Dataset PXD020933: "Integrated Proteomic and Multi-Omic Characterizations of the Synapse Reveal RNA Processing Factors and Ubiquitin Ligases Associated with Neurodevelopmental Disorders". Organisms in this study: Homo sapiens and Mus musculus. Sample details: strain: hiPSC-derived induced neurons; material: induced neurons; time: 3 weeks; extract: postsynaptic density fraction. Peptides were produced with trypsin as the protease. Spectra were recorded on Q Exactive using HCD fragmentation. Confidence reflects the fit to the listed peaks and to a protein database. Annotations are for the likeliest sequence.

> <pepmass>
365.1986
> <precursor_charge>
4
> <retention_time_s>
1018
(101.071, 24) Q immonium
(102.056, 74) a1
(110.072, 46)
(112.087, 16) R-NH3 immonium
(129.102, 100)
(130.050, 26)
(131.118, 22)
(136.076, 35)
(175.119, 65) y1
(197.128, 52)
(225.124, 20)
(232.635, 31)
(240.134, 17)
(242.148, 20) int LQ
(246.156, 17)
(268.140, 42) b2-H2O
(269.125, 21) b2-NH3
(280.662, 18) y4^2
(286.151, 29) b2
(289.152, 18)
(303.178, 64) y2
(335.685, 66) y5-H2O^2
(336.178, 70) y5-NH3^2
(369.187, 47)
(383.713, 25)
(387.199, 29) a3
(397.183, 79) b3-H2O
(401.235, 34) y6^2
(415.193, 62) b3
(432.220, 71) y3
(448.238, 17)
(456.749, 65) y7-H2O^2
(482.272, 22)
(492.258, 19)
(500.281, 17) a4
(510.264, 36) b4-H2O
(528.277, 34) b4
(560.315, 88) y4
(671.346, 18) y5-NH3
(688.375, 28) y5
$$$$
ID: ERELELQKEQR (99%)
PTMs: none; Formula: C60H104N20O22; Intensity explained: 68%; Bonds covered: 9 of 10; Order not fixed by the main ion series: E1-R2